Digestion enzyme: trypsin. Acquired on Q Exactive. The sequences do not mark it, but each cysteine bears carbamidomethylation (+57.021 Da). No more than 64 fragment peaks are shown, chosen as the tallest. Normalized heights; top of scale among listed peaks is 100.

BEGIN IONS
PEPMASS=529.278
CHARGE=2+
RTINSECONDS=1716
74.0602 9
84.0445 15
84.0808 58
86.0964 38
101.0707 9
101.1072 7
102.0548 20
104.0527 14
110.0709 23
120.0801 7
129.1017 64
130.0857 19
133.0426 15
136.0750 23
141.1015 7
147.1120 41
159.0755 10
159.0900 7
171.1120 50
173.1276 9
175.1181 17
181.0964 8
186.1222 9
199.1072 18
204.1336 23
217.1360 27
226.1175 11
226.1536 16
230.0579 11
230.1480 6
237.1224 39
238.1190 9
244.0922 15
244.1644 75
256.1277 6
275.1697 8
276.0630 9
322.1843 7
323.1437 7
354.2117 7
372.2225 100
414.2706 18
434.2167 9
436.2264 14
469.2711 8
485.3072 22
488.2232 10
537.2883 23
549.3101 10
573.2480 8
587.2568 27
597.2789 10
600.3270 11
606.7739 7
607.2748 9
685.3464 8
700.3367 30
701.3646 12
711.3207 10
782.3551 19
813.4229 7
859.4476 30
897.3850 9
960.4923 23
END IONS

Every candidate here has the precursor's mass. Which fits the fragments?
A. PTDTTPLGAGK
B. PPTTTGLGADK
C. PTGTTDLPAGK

(C)
How many b and y ions match? 6 for A, 2 for B and 11 for C.

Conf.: near certain
Fragment ions:
* 74.0602 = immonium T
* 84.0808 = immonium K-NH3
* 86.0964 = immonium L/I
* 101.1072 = immonium K
* 129.1017 = y1-H2O
* 130.0857 = y1-NH3
* 147.1120 = y1
* 171.1120 = a2
* 181.0964 = b2-H2O
* 186.1222 = y2-H2O
* 199.1072 = b2
* 204.1336 = y2
* 226.1175 = int PAG
* 238.1190 = b3-H2O
* 256.1277 = b3
* 275.1697 = y3
* 354.2117 = y4-H2O
* 372.2225 = y4
* 485.3072 = y5
* 573.2480 = b6
* 600.3270 = y6
* 859.4476 = y9
* 960.4923 = y10